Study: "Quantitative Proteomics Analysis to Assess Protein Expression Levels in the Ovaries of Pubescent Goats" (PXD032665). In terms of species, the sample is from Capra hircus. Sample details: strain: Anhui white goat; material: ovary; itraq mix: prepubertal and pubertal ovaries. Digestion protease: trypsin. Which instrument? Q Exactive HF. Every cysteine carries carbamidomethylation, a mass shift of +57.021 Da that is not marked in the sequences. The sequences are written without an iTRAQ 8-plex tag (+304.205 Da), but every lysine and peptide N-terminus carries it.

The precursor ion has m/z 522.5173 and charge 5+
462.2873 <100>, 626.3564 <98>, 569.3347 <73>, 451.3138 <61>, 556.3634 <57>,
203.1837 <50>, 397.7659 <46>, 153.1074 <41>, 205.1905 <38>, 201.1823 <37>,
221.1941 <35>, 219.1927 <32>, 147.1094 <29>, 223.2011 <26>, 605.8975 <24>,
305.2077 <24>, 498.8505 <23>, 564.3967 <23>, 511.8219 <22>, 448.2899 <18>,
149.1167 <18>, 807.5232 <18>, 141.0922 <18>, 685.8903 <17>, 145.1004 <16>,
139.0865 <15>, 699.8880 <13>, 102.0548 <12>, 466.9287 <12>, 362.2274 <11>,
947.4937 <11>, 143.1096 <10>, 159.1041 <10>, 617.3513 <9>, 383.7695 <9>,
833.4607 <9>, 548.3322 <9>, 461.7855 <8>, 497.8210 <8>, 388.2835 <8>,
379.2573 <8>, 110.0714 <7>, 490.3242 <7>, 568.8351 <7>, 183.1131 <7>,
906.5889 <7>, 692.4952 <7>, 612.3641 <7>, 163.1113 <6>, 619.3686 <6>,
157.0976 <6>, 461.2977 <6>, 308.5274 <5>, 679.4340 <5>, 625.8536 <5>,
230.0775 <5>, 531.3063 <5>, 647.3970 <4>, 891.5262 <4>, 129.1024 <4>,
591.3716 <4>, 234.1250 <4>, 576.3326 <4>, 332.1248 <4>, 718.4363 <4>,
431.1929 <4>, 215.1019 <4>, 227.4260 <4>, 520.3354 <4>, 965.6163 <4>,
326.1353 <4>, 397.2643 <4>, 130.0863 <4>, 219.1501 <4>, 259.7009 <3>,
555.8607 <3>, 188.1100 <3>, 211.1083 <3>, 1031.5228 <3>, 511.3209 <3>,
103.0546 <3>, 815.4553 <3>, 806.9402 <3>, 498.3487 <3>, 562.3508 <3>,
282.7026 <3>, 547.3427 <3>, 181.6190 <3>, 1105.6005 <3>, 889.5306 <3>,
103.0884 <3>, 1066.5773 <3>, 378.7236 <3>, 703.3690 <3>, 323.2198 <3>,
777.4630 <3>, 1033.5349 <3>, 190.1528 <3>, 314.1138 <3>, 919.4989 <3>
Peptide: GKEVDNFVDKLK
Posterior probability: 99%
Mods: only the fixed ones
Precursor error: -6.5 ppm
Intensity explained: 47%
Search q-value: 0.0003
Order not fixed by the main ion series: none
Ion assignments: E immonium (102.0548), int(VD) (215.1019), y2^2+ (282.7026), tag ion (305.2077), b1 (362.2274), b2^2+ (397.7659), y1 (451.3138), b3^2+ (462.2873), y3^2+ (498.8505), b4^2+ (511.8219), int(DK-CO) (520.3354), int(DK) (548.3322), y4^2+ (556.3634), y2 (564.3967), b5^2+ (569.3347), y5^2+ (605.8975), b6-H2O^2+ (617.3513), b6^2+ (626.3564), int(VDK) (647.3970), y6^2+ (679.4340), b7^2+ (699.8880), b9^2+ (806.9402)